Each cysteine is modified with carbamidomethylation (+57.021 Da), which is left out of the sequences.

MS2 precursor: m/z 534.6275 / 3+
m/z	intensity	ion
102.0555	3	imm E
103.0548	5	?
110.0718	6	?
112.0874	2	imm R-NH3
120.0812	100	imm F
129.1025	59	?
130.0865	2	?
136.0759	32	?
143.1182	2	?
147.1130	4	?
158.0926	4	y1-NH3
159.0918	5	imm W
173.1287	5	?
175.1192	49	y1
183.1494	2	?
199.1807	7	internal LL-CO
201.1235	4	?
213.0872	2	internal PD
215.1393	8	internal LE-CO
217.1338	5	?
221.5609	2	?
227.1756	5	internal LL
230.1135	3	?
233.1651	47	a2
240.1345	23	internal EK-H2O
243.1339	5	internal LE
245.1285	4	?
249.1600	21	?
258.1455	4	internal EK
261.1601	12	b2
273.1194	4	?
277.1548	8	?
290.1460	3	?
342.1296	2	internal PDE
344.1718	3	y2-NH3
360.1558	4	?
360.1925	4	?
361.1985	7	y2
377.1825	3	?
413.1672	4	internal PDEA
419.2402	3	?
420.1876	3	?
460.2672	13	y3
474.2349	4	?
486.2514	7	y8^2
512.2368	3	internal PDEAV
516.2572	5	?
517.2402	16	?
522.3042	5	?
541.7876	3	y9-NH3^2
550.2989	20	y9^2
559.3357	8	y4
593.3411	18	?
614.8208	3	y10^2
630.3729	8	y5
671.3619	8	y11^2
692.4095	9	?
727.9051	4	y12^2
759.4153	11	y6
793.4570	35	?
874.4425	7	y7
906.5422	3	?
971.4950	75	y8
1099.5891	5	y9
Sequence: FLLEKPDEAVVWR [0.99]
Modified residues: none
Molecular formula: C76H116N18O20
Matched intensity: 62%
From protein: Cytosolic Fe-S cluster assembly factor NUBP2 (NUBP2, Q9Y5Y2)
Position in protein: 94-106
Protein's organism: Homo sapiens
Residues the ladder does not order: none

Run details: Taxonomy: Homo sapiens. Recorded for this sample: material: bladder tissue; method: LC-MS/MS, Q Exactive HF. Fragmentation by HCD.